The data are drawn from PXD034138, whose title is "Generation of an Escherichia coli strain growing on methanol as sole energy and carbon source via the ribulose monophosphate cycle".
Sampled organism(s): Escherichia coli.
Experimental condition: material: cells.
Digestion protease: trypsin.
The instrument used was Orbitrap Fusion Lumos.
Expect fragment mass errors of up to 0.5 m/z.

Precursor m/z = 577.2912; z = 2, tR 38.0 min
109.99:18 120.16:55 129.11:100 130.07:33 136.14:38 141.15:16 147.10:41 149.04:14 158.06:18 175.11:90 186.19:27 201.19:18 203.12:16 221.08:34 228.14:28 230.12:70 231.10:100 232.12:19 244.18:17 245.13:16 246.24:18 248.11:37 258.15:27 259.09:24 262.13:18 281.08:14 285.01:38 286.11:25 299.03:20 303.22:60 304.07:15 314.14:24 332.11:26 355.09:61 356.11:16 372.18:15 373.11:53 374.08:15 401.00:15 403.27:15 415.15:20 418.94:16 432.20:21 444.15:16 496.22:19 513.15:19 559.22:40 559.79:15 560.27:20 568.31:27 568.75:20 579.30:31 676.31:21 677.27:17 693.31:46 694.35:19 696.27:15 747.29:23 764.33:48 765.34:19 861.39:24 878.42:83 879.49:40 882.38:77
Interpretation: QFNANFEKR, probability 0.99
Modified residues: none | Monoisotopic mass: 1152.5676 Da | Bonds covered: 7 of 8 | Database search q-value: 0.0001 | Source protein: Periplasmic chaperone Spy (spy, Q8XDZ4) | Location: 137-145 | Species: Escherichia coli | Measured neutral mass: 1152.568 Da | Stretches of unproven order: Q1-F2
Peak identities: imm F = 120.16, y1-NH3 = 158.06, y1 = 175.11, a2 = 248.11, b2-H2O = 258.15, y2 = 303.22, b3-H2O = 372.18, b3-NH3 = 373.11, b3-NH3 13C = 374.08, y3 = 432.20, b4-NH3 = 444.15, precursor-H2O 2+ = 568.31, y4 = 579.30, y5-NH3 = 676.31, y5 = 693.31, y5 13C = 694.35, y6 = 764.33, y6 13C = 765.34, y7-NH3 = 861.39, y7 = 878.42, y7 13C = 879.49